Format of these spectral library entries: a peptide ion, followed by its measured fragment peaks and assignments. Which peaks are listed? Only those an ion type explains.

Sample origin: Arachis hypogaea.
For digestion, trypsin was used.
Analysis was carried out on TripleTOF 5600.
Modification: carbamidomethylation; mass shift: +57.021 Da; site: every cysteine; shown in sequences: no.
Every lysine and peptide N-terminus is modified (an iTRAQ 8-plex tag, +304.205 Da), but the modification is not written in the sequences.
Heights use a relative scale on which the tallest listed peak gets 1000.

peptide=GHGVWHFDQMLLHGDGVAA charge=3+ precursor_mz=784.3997
362.229=396 [b1] 367.138=341 [internal HGDG] 499.294=341 [b2] 556.316=422 [b3] 620.811=313 [b8^2] 626.286=701 [y7]
655.387=818 [b4] 684.848=1000 [b9^2] 750.348=451 [b10^2] 806.898=528 [b11^2] 841.473=423 [b5] 863.461=425 [b12^2]
950.521=794 [a6] 978.513=929 [b6] 1125.589=404 [b7]
Chance of being right: 0.99